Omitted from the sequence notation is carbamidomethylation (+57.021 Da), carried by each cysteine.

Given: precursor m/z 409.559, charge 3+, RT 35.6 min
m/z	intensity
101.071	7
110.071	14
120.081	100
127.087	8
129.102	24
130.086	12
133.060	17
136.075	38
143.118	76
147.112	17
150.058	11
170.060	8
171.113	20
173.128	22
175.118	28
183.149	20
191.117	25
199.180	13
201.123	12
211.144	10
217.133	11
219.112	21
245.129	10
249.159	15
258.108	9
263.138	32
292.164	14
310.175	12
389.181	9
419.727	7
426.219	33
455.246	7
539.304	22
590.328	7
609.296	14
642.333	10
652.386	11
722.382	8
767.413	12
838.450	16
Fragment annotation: y1 175.118; y4 426.219; y5 539.304; y6 652.386; y7 767.413; y8 838.450; y8++ 419.727; y9++ 455.246; b2 171.113; a2 143.118; internal FA-CO 191.117; internal FA 219.112; internal AAD 258.108; H immonium 110.071; F immonium 120.081
Suggested sequence: AVFAADLLGHGR 0.99
PTMs: none
Formula: C55H87N17O15
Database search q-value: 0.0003
Cleavage: one end was not made by the enzyme
Order taken from the database: A1-V2, G9-G11

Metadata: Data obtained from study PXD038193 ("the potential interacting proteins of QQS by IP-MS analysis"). Species sampled: Arabidopsis thaliana. Sample details: material: anthers; time: flower stage 12-15; genotype: wild type; extract: anti-FLAG immunoprecipitation. Proteolytic enzyme: trypsin. MS instrument: LTQ | fragmentation: HCD.